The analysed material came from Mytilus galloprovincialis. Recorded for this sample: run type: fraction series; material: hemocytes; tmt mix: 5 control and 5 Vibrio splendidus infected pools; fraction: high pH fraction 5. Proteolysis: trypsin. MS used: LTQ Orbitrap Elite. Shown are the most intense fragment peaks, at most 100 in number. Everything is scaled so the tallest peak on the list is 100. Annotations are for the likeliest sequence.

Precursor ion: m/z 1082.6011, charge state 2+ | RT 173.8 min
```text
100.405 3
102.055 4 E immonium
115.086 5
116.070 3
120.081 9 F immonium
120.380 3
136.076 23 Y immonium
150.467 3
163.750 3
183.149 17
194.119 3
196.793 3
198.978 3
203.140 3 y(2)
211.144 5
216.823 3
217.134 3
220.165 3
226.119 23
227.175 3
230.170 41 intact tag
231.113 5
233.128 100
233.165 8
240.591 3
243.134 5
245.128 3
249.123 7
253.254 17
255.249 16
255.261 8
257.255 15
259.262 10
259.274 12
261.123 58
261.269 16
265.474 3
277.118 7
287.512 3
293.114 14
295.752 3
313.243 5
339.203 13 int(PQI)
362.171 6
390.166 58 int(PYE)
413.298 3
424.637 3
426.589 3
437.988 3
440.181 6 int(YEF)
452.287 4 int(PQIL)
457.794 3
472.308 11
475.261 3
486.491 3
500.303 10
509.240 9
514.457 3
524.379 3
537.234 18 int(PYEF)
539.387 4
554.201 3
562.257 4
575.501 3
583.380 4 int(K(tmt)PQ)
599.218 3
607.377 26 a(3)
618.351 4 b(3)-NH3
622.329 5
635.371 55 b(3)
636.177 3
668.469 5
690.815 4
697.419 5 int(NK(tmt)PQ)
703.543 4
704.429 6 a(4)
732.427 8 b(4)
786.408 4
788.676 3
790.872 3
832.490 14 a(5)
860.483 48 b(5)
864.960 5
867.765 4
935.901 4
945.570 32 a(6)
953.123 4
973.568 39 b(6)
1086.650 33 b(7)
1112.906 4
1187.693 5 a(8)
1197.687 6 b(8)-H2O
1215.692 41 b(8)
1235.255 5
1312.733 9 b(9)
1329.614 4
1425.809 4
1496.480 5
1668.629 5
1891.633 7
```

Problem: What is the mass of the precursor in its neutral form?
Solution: Neutral mass: 2163.188 Da; formula: (m/z − 1.00728) × 2.

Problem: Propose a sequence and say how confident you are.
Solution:
* YNK(tmt)PQILEPIPYEFIA: 99%